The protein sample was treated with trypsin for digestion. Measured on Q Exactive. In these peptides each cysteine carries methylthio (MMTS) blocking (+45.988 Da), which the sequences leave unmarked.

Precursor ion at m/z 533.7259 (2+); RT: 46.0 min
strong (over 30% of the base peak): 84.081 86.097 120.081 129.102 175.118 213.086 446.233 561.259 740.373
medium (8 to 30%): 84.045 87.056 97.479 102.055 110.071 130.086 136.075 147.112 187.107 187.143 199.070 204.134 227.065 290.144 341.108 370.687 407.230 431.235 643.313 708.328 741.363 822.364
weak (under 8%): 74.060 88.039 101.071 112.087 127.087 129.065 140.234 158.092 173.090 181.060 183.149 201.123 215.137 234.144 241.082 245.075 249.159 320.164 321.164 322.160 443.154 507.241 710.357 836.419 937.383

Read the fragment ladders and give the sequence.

Precursor record: m/z 533.7259 | charge 2+ | neutral mass 1065.437 Da.

y ladder (C-terminus first), start = water + proton (19.018):
y1 175.118: +156.100 = R
y2 290.144: +115.026 = D
y? 446.233: +156.089 = a gap that could be R, or G + V
y? 561.259: +115.026 = D
y? 708.328: +147.069 = F
y? 822.364: +114.036 = N
y? 937.383: +115.019 = D
How far from the last y ion to MH+? 129.06 = E

From these steps alone: EDNFD[156.089 Da]DR.

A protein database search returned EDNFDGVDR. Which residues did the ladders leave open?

156.089 Da is GV, whose residues add up to 156.090.
Whole peptide: calculated 1065.436 Da, measured 1065.437.

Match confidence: very high
Fragment annotation:
* 175.118 = y1
* 290.144 = y2
* 446.233 = y4
* 561.259 = y5
* 708.328 = y6
* 822.364 = y7
* 937.383 = y8
* 245.075 = b2
* 158.092 = y1-NH3
* 227.065 = b2-H2O
* 341.108 = b3-H2O
* 102.055 = a1
* 84.045 = E-H2O immonium
* 87.056 = N immonium
* 88.039 = D immonium
* 112.087 = R-NH3 immonium
* 120.081 = F immonium